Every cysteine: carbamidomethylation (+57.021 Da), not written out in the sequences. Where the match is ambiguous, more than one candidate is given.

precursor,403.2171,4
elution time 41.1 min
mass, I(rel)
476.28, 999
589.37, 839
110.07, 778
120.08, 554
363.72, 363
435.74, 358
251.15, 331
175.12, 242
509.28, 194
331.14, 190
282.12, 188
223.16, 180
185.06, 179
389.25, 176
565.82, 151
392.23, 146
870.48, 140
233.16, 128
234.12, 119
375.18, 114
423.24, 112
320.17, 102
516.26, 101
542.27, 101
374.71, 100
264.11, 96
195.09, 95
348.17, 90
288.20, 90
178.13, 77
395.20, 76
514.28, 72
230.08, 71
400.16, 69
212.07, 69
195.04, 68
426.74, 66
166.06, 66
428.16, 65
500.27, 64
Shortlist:
1. DNLHLFSGHLSTLR - firm
Elemental formula: C71H112N22O21
Theoretical neutral mass: 1608.8372 Da
Precursor error: +1.3 ppm
Explained intensity: 80%
Backbone bonds with an ion: 12 of 13
Taxon: Homo sapiens
Neutral mass: 1608.839 Da
Fragment annotation: 476.28 -> y4, 589.37 -> y5, 110.07 -> imm. H, 120.08 -> imm. F, 363.72 -> y6²⁺, 435.74 -> y8²⁺, 251.15 -> int LH, 175.12 -> y1, 509.28 -> y9²⁺, 282.12 -> int SGH, 223.16 -> int LH-CO, 389.25 -> y3, 565.82 -> y10²⁺, 392.23 -> y7²⁺, 870.48 -> y8, 423.24 -> y11³⁺, 264.11 -> int SGH-H2O, 195.09 -> int GH, 288.20 -> y2, 395.20 -> int SGHL, 230.08 -> b2, 212.07 -> b2-H2O, 426.74 -> y8-H2O²⁺, 500.27 -> y9-H2O²⁺

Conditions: The biological source of the sample is Homo sapiens. Enzyme: trypsin. The fragmentation method was HCD.